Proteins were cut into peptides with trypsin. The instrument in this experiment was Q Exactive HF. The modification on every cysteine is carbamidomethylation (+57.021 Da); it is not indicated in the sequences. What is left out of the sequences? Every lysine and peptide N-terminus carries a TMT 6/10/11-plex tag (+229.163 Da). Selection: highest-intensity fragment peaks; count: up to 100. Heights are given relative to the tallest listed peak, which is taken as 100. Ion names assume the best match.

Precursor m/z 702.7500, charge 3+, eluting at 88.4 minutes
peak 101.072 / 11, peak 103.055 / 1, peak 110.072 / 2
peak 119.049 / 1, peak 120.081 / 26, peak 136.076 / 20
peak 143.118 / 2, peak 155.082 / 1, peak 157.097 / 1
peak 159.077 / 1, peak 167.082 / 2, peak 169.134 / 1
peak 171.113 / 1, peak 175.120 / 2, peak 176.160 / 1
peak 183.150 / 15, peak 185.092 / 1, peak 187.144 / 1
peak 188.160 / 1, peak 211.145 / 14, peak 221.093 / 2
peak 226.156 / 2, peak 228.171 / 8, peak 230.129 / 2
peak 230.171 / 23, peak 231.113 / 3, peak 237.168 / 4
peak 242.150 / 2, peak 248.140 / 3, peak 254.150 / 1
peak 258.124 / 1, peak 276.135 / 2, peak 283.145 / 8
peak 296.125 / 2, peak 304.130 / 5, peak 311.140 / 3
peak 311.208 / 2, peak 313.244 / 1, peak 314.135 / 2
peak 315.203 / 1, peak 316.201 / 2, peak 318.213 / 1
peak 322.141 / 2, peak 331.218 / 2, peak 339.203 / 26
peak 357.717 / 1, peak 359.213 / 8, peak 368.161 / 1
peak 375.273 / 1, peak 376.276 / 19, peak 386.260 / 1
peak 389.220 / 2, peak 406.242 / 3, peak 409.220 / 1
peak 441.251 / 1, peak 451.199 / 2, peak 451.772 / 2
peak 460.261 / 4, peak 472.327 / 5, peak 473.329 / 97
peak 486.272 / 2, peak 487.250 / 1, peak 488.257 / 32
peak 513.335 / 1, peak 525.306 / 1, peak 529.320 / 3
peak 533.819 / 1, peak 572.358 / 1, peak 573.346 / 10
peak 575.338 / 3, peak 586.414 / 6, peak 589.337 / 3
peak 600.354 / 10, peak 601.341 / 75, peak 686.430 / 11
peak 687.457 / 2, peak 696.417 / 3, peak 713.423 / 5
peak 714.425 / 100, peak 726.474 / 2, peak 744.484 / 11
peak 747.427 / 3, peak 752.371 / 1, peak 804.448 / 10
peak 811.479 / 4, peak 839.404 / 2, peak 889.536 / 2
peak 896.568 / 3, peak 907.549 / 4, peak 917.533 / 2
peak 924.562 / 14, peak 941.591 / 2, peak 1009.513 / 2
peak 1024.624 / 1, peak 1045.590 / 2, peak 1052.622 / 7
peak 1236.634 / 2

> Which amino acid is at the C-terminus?
Lysine (K).

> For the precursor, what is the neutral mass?
That works out to 2105.228 Da: (m/z − 1.00728) × 3.

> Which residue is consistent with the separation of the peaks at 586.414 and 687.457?
The distance between the peaks is 101.043, which fits the residue mass of threonine (T), 101.048.

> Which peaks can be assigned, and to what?
m/z 101.07: Imm-Q
m/z 120.08: Imm-F
m/z 136.08: Imm-Y
m/z 159.08: int. GT
m/z 183.15: int. IP-CO
m/z 211.15: int. IP
m/z 221.09: int. YG
m/z 230.17: tag ion
m/z 237.17: y(2)++
m/z 242.15: int. LQ
m/z 248.14: int. QF-CO
m/z 276.14: int. QF
m/z 283.15: int. FY-CO
m/z 304.13: int. YGT-H2O
m/z 311.14: int. FY
m/z 322.14: int. YGT
m/z 331.22: a(1)
m/z 339.20: int. PLQ
m/z 359.21: b(1)
m/z 368.16: int. FYG
m/z 376.28: y(1)
m/z 389.22: int. LQF
m/z 460.26: a(2)
m/z 473.33: y(2)
m/z 486.27: int. PLQF
m/z 488.26: b(2)
m/z 573.35: a(3)
m/z 586.41: y(3)
m/z 601.34: b(3)
m/z 686.43: a(4)
m/z 687.46: y(4)
m/z 696.42: b(4)-H2O
m/z 714.43: b(4)
m/z 726.47: y(5)-H2O
m/z 744.48: y(5)
m/z 811.48: b(5)
m/z 889.54: y(6)-H2O
m/z 896.57: a(6)
m/z 907.55: y(6)
m/z 924.56: b(6)
m/z 1024.62: a(7)
m/z 1052.62: b(7)

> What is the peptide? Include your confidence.
EELIPLQFYGTLPK
Chance of being right: 99%
Probable second peptide in the scan: ELGAFGLQVPSELGGLGLSNTQYAR, 4+, precursor 702.38. Ions: y(1) 175.12, y(3) 409.22, b(3) 529.32, b(4) 600.35, b(5) 747.43, y(6) 752.37, b(6) 804.45, y(7) 839.40, b(7) 917.53, y(9) 1009.51, b(8) 1045.59, y(12) 1236.63